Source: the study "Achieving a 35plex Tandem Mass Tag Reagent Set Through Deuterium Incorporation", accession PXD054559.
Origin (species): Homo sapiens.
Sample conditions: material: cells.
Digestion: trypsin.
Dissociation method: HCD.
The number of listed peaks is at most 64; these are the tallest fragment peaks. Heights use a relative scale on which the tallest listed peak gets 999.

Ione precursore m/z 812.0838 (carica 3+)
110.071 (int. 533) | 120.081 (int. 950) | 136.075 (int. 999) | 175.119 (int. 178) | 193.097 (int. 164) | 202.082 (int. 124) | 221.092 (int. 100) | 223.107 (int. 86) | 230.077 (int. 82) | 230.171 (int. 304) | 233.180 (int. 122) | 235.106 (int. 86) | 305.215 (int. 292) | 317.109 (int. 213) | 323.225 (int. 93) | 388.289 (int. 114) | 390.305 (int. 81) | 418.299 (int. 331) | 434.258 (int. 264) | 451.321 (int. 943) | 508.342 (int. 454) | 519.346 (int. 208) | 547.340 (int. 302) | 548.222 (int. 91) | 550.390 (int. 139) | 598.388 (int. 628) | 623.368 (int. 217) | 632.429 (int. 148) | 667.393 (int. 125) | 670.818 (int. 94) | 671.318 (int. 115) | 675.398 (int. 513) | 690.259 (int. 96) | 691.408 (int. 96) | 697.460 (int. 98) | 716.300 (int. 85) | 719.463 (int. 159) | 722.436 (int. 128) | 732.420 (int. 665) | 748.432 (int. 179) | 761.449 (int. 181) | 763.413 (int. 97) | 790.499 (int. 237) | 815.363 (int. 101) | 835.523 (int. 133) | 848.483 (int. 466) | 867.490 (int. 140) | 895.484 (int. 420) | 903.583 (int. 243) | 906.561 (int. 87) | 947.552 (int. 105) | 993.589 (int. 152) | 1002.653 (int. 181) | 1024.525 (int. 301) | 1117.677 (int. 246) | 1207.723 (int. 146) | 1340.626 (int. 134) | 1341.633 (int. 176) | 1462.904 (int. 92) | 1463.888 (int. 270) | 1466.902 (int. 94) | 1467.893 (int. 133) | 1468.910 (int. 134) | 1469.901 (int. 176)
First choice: (tmtpro)-ELQGYESNDFVSYFK(tmtpro)
P(correct): 99%
Other contenders: none in contention
Calculated mass: 2433.2349 Da
Error: -2.2 ppm
Backbone bonds with an ion: 12 of 14
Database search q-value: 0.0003
Measured neutral mass: 2433.230 Da
Order not fixed by the main ion series: S7-D9
Annotated peaks: y1 451.321; y2 598.388; y3 761.449; y4 848.483; y5 947.552; b1 434.258; b2 547.340; b3 675.398; b4 732.420; b5 895.484; b6 1024.525; b9 1340.626; a2 519.346; a5 867.490; int(GY-CO) 193.097; int(SN) 202.082; int(GY) 221.092; int(ND) 230.077; int(SND) 317.109; F immonium 120.081; Y immonium 136.075; tag ion 305.215; b9 iso1 1341.633